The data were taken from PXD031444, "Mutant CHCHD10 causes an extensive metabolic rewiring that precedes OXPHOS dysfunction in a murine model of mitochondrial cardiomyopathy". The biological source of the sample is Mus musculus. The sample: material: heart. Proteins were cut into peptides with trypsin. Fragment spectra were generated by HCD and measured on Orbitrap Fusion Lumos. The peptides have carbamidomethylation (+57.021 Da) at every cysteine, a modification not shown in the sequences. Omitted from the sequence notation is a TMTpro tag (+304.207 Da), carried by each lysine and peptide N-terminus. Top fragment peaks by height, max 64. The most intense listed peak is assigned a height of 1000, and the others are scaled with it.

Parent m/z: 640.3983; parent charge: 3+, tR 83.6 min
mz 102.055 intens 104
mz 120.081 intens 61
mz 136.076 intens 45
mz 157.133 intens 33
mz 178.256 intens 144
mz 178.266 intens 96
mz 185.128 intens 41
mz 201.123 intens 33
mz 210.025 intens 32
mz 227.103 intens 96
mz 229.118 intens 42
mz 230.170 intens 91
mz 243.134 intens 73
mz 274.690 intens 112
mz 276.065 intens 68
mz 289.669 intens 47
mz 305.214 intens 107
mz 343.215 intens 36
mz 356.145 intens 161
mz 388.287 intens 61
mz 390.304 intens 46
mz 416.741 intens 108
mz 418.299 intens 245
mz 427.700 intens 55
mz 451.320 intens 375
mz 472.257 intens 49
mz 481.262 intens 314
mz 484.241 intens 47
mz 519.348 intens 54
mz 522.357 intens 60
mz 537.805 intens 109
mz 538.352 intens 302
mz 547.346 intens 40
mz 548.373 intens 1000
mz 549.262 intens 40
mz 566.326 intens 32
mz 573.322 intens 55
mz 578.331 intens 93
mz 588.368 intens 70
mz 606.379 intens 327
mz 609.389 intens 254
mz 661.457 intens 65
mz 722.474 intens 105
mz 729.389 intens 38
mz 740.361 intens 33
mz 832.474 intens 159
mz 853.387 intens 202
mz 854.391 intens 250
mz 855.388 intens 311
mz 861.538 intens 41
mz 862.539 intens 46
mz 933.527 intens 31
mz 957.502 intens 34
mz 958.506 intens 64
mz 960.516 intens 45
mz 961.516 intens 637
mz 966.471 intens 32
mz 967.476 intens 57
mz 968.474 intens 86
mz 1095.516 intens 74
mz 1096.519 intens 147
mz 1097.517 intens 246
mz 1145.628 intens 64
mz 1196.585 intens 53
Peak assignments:
451.320	y1
548.373	y2
274.690	y2^2+
661.457	y3
418.299	b1
519.348	b2
606.379	b3
832.474	b5
961.516	b6
1145.628	b8
588.368	b3-H2O
390.304	a1
933.527	a6
356.145	int. PEE
102.055	E immonium
305.214	whole tag
Ranked matches:
1. LTSPEEIALLPK (prob. 99%)
Modifications: only the fixed ones
Formula: C76[13C]14H153N15[15N]4O25
Explained intensity: 45%
Bonds covered: 9 of 11
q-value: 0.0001
Species: Mus musculus
Neutral mass: 1918.173 Da
Residues whose order the peaks leave open: P4-E5, I7-A8
Another precursor seems to contribute: ICCDLEVLASK, charge 3, m/z 639.36; its peaks: y2 538.352, b2 578.331, y3 609.389, y4 722.474, b4 853.387, b5 966.471, b6 1095.516